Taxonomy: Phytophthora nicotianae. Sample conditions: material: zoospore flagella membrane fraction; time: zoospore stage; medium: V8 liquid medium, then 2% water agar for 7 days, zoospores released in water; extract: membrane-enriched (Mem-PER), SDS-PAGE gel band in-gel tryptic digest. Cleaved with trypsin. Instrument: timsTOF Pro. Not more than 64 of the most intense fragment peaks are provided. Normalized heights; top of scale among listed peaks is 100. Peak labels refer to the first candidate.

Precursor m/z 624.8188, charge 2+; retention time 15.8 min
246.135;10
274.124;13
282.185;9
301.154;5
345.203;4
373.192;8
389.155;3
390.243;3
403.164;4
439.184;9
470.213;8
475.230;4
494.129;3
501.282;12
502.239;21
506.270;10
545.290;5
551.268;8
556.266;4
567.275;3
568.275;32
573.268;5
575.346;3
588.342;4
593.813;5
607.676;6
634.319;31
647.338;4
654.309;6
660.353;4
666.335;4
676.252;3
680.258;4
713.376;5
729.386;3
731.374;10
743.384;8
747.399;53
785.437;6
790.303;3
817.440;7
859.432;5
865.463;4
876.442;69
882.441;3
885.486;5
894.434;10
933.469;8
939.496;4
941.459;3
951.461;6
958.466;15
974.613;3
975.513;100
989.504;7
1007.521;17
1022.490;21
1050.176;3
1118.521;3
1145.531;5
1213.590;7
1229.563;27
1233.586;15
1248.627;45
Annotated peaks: 634.319 (y(6)), 747.399 (y(7) +I), 876.442 (y(8) +E), 975.513 (y(9) +V), 568.275 (y(10)++ +C[+57.0215]), 274.124 (b(2) +LC[+57.0215]), 373.192 (b(3) +V), 502.239 (b(4) +E), 743.384 (b(6) +IQ), 958.466 (b(8) +NT), 729.386 (y(7)-H2O), 859.432 (y(8)-NH3), 1118.521 (y(10)-NH3), 1248.627 (p)
Peptide: LC[+57.0215]VEIQNTSGK, 99%
Modifications: carbamidomethylation on C2; Elemental formula: C51H89N15O19S; Error: +4.0 ppm; Explained intensity: 55%; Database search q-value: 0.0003; Neutral mass: 1247.623 Da